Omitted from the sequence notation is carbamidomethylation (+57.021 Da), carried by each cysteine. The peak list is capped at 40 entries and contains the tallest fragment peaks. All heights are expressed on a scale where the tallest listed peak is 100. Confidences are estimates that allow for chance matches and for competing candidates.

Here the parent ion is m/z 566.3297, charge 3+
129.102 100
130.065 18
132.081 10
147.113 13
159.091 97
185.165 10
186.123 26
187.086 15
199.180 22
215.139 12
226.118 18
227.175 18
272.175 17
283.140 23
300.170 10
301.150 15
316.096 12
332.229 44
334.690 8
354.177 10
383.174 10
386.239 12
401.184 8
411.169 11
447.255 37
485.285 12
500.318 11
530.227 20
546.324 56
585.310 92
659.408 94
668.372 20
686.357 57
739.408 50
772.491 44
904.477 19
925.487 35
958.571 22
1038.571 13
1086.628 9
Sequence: KIGSPQGAWIIVDGKK
ID confidence: 99%
PTMs: none
Theoretical neutral mass: 1695.9672 Da
Share of listed intensity explained: 72%
Backbone bonds with an ion: 10 of 15
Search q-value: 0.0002
Protein: 8-amino-7-oxononanoate synthase (COPRO5265_1289, B5Y9Z4)
Location: 24-39
Taxon: Coprothermobacter proteolyticus
Neutral mass: 1695.967 Da
Residues whose order the peaks leave open: K1-S4, P5-Q6, G14-K15
Annotated peaks:
129.102  y1-H2O
147.113  y1
159.091  immonium W
186.123  int(GK)
199.180  int(II-CO)
226.118  int(PQ)
227.175  int(II)
272.175  int(WI-CO)
283.140  int(PQG)
300.170  int(WI)
301.150  int(DGK)
332.229  y3
334.690  b7^2+
354.177  int(PQGA)
386.239  b4
447.255  y4
546.324  y5
659.408  y6
668.372  b7
739.408  b8
772.491  y7
925.487  b9
958.571  y8
1038.571  b10
1086.628  y10

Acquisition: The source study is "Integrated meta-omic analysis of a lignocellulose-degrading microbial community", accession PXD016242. Recorded for this sample: organism: SEM1b microbial consortium (Ruminiclostridium thermocellum, Coprothermobacter proteolyticus, Methanothermobacter thermautotrophicus and others); material: cells from culture; medium: spruce cellulose medium; time: 13 h. The digestion used trypsin. Fragment spectra were generated by HCD and measured on Q Exactive.